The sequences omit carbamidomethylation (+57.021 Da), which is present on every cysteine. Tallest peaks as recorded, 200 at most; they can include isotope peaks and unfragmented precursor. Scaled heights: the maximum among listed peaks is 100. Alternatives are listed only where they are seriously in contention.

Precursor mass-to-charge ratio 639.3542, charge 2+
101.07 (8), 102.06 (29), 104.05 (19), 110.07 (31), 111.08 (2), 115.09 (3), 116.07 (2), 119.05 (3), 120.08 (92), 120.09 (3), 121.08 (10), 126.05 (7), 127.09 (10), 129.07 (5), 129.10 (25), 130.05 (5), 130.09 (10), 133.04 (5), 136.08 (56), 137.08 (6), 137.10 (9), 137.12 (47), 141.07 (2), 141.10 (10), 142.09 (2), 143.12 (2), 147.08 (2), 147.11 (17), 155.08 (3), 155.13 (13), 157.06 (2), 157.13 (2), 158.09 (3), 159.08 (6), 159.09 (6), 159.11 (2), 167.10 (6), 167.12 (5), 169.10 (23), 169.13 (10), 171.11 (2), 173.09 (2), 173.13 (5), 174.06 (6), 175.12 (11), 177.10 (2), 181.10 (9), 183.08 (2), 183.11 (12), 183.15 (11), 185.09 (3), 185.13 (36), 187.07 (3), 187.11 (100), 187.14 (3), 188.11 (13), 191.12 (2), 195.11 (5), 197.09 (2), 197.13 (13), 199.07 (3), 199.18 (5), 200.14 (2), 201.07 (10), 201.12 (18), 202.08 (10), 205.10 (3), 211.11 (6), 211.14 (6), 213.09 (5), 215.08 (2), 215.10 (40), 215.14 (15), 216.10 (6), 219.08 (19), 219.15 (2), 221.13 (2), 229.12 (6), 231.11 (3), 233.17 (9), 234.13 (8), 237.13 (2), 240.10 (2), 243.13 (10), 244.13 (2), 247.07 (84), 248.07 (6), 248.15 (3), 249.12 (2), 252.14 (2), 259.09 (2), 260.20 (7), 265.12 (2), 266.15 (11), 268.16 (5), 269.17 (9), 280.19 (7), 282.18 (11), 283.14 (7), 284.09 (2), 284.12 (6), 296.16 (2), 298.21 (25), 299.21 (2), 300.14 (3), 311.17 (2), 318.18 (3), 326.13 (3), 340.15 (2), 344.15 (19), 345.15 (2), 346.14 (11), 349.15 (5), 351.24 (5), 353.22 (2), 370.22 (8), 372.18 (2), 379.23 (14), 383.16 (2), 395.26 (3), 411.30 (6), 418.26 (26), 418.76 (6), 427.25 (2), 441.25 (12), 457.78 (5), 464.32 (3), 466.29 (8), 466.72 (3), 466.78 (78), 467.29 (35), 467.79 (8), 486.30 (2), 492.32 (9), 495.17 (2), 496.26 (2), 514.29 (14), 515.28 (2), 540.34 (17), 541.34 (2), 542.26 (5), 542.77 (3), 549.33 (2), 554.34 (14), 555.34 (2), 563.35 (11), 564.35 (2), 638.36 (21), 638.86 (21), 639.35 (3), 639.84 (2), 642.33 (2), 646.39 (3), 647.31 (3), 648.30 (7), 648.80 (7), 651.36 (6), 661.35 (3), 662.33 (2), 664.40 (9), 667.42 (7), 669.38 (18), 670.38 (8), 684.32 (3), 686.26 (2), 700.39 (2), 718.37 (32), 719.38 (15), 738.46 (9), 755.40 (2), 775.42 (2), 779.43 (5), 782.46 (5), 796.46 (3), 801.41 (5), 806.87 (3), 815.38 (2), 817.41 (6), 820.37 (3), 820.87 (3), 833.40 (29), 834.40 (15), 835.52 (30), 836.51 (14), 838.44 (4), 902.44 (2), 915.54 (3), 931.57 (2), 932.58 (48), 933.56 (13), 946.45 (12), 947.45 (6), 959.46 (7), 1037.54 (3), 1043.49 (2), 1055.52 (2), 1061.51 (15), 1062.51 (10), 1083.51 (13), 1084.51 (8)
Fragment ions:
155.13  y1 +K[Label:13C(6)15N(2)]
269.17  y2 +N
370.22  y3 +T
441.25  y4 +A
554.34  y5 +L
667.42  y6 +I
738.46  y7 +A
835.52  y8 +P
418.26  y8++
466.78  y9++ +P
247.07  b2 +MD
346.14  b3 +V
137.12  y1-H2O
252.14  y2-NH3
915.54  y9-NH3
457.78  y9-H2O++
219.08  a2
266.15  PPA internal
282.18  PAI internal
298.21  AIL internal
379.23  PPAI internal
395.26  PAIL internal
492.32  PPAIL internal
563.35  PPAILA internal
104.05  Imm-M
248.07  b2 iso1
418.76  y8++ iso1
467.29  y9++ iso1
467.79  y9++ iso2
555.34  y5 iso1
564.35  PPAILA internal iso1
Top candidate: MDVPPAILATNK[Label:13C(6)15N(2)]
Probability: 99%
Molecular formula: C50[13C]6H96N12[15N]2O17S | Intensity explained: 28% | Source protein: Bifunctional 3'-5' exonuclease/ATP-dependent helicase WRN (WRN, Q14191)

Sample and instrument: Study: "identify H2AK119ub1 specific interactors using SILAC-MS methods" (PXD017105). Species sampled: Homo sapiens. Sample conditions: strain: HEK293T; material: nuclear extract pull-down; extract: mononucleosome pull-down, in-gel digest; bait: H2AK119ub1 mononucleosome and unmodified H2A mononucleosome mixed. enzyme=trypsin. Instrument: Q Exactive, HCD.